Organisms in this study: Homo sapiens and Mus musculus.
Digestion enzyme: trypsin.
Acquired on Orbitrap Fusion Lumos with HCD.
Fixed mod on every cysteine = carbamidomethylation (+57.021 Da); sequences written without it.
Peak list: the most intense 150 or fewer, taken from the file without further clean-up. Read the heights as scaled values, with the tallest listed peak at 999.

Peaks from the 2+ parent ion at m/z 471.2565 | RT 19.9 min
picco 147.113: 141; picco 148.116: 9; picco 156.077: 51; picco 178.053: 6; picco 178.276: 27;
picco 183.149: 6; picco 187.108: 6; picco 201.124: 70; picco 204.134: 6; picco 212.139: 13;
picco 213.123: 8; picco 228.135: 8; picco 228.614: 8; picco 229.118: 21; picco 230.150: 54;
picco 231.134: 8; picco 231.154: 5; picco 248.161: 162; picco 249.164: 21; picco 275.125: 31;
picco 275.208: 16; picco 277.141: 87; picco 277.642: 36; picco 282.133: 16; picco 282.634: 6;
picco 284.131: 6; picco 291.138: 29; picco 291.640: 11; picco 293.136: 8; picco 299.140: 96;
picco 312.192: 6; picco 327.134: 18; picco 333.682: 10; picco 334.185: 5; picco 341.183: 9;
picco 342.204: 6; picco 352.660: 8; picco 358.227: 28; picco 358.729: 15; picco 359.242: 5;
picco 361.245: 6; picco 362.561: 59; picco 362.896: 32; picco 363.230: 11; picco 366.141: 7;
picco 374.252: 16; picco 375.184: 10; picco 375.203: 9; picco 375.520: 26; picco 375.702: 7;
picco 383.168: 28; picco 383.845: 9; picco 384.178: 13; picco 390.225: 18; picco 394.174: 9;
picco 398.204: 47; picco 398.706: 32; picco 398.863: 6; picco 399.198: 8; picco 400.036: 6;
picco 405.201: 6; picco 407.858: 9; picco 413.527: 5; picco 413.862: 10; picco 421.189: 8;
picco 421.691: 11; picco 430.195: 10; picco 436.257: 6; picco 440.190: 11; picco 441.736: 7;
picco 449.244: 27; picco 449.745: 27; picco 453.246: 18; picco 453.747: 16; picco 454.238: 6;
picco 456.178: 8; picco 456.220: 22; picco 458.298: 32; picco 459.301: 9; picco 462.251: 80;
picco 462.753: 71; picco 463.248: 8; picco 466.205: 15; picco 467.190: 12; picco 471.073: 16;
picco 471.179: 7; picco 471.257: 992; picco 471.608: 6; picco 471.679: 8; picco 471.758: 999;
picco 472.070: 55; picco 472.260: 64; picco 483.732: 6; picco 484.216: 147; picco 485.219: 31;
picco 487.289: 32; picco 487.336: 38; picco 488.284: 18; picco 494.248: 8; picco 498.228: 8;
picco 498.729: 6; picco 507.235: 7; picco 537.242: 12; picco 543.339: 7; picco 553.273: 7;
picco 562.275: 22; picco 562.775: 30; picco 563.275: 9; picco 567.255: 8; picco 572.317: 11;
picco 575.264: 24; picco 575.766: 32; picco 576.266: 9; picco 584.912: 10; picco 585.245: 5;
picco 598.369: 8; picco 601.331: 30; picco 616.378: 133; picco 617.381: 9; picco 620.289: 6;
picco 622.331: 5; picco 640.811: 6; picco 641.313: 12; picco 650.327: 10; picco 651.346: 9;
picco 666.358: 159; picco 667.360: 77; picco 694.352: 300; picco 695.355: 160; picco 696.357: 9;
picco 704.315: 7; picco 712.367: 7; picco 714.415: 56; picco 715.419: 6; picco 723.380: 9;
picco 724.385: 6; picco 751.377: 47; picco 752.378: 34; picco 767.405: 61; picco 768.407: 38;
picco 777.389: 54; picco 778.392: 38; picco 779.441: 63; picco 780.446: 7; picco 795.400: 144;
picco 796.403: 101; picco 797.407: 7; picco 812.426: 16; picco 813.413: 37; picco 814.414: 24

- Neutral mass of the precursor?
  940.498 Da, i.e. (m/z − 1.00728) × 2.

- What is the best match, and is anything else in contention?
  [Gln->pyro-Glu]-QDRTPLTK - high, 99%

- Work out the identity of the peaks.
  471.758 -> prec++ M+1 | 471.257 -> prec++ | 694.352 -> b6 | 248.161 -> y2 | 695.355 -> b6 M+1 | 666.358 -> a6 | 484.216 -> b4 | 795.400 -> b7 | 147.113 -> y1 | 462.251 -> prec-H2O++ | 667.360 -> a6 M+1 | 462.753 -> prec-H2O++ M+1 | 472.260 -> prec++ M+2 | 767.405 -> a7 | 230.150 -> y2-H2O | 777.389 -> b7-H2O | 398.204 -> b7++ | 778.392 -> b7-H2O M+1 | 768.407 -> a7 M+1 | 398.706 -> b7++ M+1 | 458.298 -> y4 | 485.219 -> b4 M+1 | 291.138 -> b5++ | 358.227 -> y6++ | 383.168 -> b3 | 456.220 -> a4 | 249.164 -> y2 M+1 | 282.133 -> b5-H2O++ | 466.205 -> b4-H2O | 358.729 -> y6++ M+1 | 467.190 -> b4-NH3 | 291.640 -> b5++ M+1 | 459.301 -> y4 M+1 | 696.357 -> b6 M+2 | 148.116 -> y1 M+1 | 231.134 -> y2-NH3 | 366.141 -> b3-NH3 | 361.245 -> y3 | 282.634 -> b5-H2O++ M+1 | 312.192 -> internal TPL | 231.154 -> y2-H2O M+1
Apparently also in the isolation window: YYELARK [z=2] - 327.134 -> b2 | 374.252 -> y3 | 456.178 -> b3 | 487.336 -> y4 | 616.378 -> y5 | 779.441 -> y6 | 796.403 -> b6